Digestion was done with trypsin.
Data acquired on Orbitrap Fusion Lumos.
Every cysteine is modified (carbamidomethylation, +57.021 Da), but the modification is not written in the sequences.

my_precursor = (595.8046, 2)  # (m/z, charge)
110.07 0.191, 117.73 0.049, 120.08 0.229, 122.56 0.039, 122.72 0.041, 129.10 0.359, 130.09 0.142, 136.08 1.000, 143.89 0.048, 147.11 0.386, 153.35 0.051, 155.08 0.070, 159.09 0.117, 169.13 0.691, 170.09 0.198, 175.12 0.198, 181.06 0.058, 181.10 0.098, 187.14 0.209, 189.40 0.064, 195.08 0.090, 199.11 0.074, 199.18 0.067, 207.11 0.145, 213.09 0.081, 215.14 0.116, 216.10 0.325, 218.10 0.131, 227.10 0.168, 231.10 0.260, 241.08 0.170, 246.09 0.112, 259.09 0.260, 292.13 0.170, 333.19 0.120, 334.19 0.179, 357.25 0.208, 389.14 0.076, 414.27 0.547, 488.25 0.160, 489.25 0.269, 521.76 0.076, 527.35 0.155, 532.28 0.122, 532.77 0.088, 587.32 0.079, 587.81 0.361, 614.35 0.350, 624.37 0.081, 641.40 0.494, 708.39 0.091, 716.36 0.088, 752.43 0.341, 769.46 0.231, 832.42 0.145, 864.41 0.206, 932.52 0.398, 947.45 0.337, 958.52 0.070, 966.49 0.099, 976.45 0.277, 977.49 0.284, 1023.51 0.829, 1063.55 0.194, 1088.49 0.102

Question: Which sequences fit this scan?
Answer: EEYQNLGPIK, 99%

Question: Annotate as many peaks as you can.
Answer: y1-H2O+ (129.10), y1-NH3+ (130.09), immonium Y (136.08), y1+ (147.11), a2+ (231.10), b2-H2O+ (241.08), b2+ (259.09), y3+ (357.25), y4+ (414.27), y5+ (527.35), y6-NH3+ (624.37), y6+ (641.40), y7-NH3+ (752.43), y7+ (769.46), y8+ (932.52)

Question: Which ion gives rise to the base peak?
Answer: The signal at m/z 136.08 is annotated immonium Y: the immonium ion of tyrosine.

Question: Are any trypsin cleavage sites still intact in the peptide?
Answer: No missed sites.